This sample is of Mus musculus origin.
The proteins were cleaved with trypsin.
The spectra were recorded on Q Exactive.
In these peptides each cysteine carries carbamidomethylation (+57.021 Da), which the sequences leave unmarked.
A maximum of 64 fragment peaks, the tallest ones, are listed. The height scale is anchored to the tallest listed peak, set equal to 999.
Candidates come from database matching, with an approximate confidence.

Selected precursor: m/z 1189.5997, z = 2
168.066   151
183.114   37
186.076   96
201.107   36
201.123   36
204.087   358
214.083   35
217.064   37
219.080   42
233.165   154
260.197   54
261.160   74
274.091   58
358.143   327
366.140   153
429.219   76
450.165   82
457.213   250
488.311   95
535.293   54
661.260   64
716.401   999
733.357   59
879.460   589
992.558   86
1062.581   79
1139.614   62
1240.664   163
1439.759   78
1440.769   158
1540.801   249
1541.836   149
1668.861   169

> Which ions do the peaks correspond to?
* 260.197 = y2
* 488.311 = y4
* 716.401 = y6
* 879.460 = y7
* 992.558 = y8
* 1139.614 = y9
* 1240.664 = y10
* 1439.759 = y12
* 1540.801 = y13
* 1668.861 = y15
* 261.160 = b2
* 233.165 = a2
* 183.114 = internal IS-H2O
* 201.123 = internal IS
* 219.080 = internal M[Oxidation]A
* 358.143 = internal PME
* 457.213 = internal PMEV

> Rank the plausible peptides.
FISGSM[Oxidation]AGATAQTFIYPMEVLK, probability 0.99

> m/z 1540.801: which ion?
The signal at m/z 1540.801 is annotated y13: the last 13 residues (TAQTFIYPMEVLK), charge 1+.

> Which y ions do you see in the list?
y2, y4, y6, y7, y8, y9, y10, y12, y13 and y15.

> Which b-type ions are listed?
b2.